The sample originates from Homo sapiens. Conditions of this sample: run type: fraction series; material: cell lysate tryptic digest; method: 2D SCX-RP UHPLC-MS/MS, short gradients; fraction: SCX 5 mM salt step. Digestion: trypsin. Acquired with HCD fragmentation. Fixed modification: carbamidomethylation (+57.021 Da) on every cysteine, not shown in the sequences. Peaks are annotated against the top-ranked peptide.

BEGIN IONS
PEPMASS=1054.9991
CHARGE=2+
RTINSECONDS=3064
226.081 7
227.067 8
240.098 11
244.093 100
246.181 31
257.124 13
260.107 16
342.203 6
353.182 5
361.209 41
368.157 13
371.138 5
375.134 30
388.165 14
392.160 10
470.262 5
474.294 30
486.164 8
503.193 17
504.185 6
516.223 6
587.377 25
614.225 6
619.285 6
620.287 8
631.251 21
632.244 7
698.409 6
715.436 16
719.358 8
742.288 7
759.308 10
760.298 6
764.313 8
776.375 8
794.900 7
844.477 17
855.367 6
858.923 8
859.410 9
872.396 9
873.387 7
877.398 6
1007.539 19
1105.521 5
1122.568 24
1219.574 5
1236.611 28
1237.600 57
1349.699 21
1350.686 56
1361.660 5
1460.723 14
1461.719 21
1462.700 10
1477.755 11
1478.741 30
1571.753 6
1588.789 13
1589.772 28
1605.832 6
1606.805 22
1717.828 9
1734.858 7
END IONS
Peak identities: 244.093: b2 | 1237.600: y10 | 1350.686: y11 | 361.209: y3 | 246.181: y2 | 375.134: b3 | 1478.741: y12 | 474.294: y4 | 1589.772: y13-NH3 | 587.377: y5 | 1122.568: y9 | 1606.805: y13 | 1461.719: y12-NH3 | 631.251: b5 | 1007.539: y8 | 844.477: y7 | 503.193: b4 | 715.436: y6 | 260.107: int. QM | 388.165: int. QMQ | 1460.723: y12-H2O | 1588.789: y13-H2O | 257.124: int. QQ | 759.308: b6 | 872.396: b7 | 1717.828: y14-NH3 | 227.067: b2-NH3 | 858.923: y14-H2O(2+) | 486.164: b4-NH3 | 742.288: b6-NH3 | 794.900: y13-H2O(2+) | 226.081: b2-H2O | 1734.858: y14 | 855.367: b7-NH3 | 698.409: y6-NH3 | 342.203: int. LLD | 516.223: int. QMQQ | 614.225: b5-NH3 | 470.262: int. QLLD
Putative peptide: DQMQQQLN(deam)DYEQLLDVK 0.90; DQMQQQ(deam)LNDYEQLLDVK 0.10
The peaks do not settle the modification site.
PTMs: deamidation on N8
Elemental formula: C89H141N23O34S
Precursor mass error: +5.0 ppm
Bonds covered: 14 of 16
Taxon: Homo sapiens
Observed mass: 2107.984 Da
Order not shown by the fragments: D1-Q2, V16-K17